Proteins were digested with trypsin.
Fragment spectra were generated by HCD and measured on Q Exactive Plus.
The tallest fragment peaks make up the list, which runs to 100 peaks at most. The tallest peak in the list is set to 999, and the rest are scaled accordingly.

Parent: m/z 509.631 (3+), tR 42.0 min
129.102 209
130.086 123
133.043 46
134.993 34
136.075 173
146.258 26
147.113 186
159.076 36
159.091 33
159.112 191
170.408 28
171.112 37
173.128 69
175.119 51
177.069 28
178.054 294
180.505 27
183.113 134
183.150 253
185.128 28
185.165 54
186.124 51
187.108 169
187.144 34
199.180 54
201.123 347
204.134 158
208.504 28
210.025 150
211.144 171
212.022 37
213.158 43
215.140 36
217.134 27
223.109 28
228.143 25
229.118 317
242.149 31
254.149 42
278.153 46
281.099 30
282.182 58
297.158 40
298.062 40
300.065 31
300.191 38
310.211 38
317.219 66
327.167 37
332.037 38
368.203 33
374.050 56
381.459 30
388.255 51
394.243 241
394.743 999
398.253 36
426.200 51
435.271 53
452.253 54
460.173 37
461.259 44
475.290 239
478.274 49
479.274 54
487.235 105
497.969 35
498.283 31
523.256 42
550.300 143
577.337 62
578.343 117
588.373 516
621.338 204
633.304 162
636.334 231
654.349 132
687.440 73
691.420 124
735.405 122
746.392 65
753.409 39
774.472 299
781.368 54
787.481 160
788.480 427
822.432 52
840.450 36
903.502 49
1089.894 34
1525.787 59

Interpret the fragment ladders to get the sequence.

For precursor m/z 509.631 and charge 3+: neutral mass 1525.871 Da.

The y ladder begins at 19.018 (water plus a proton) and is read from the C-terminus:
y1 147.113: +128.095 = K
y2 204.134: +57.021 = G
y3 317.219: +113.085 = L/I
y4 388.255: +71.036 = A
y5 475.290: +87.035 = S
y6 588.373: +113.083 = L/I
y7 687.440: +99.067 = V
y8 774.472: +87.032 = S
Remainder from the last y ion to MH+: 752.41 = residues not identified by this step

From a start of one proton (1.007), the b ions read from the N-terminal end:
b? 654.349: +653.342 = residues not identified by this step
b? 753.409: +99.060 = V
b? 840.450: +87.041 = S

Combined: (653.342 Da)VSVLSALGK. These steps give only the mass of each gap. Leu and Ile weigh the same, so both are written L.

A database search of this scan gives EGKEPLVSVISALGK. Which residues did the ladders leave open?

653.342: EGKEPL, 653.338 by calculation
The peptide's calculated mass is 1525.872 Da.

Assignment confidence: very high
Interpreted peaks:
147.113  y1
204.134  y2
317.219  y3
159.112  y3^2+
388.255  y4
475.290  y5
588.373  y6
687.440  y7
774.472  y8
654.349  b6
753.409  b7
840.450  b8
129.102  y1-18
130.086  y1-17
186.124  y2-18
187.108  y2-17
300.191  y3-17
297.158  b3-18
426.200  b4-18
523.256  b5-18
636.334  b6-18
735.405  b7-18
368.203  b7-18^2+
822.432  b8-18
461.259  b9-18^2+
159.076  a2
242.149  internal-ALG
310.211  internal-PLV